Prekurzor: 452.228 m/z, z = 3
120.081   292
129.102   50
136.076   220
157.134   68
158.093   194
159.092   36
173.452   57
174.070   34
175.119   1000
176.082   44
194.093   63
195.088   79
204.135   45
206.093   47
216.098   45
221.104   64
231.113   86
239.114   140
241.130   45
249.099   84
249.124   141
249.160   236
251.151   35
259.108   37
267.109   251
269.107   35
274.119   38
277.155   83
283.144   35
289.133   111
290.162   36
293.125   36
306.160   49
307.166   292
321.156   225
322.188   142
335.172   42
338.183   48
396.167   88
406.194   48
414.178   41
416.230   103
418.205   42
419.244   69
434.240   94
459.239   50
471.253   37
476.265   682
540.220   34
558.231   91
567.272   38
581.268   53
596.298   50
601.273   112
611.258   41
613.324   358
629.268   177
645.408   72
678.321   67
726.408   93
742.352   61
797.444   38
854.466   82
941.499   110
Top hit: HEFSGALHGLMR (confident, 99%)
PTMs: none
Calculated monoisotopic mass: 1353.6612 Da
Share of listed intensity explained: 68%
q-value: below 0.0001
From protein: Threonine--tRNA ligase (thrS, Q8RFS6)
Order not fixed by the main ion series: H1-E2
Interpreted peaks:
175.12 → y1
306.16 → y2
419.24 → y3
476.27 → y4
613.32 → y5
307.17 → y5++
726.41 → y6
797.44 → y7
854.47 → y8
941.50 → y9
471.25 → y9++
267.11 → b2
414.18 → b3
558.23 → b5
629.27 → b6
742.35 → b7
158.09 → y1-NH3
289.13 → y2-NH3
459.24 → y4-NH3
596.30 → y5-NH3
249.10 → b2-H2O
396.17 → b3-H2O
540.22 → b5-H2O
611.26 → b6-H2O
239.11 → a2
601.27 → a6
195.09 → int HG
216.10 → int SGA
251.15 → int LH
322.19 → int ALH
120.08 → imm F
Likely co-fragmented peptide: HMQGLLPYGEGR, charge 3, m/z 453.23; its peaks: b2 269.11, y4 418.21, b5 567.27, y5 581.27, y6 678.32

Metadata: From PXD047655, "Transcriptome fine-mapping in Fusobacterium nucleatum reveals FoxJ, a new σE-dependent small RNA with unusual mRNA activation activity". The sample originates from Fusobacterium nucleatum subsp. nucleatum ATCC 23726. Recorded for this sample: strain: ATCC 23726; material: cells; genome: NZ_CP028109.1. The sample was digested using trypsin. The fragmentation method was HCD, and the measurements were made on Orbitrap Fusion.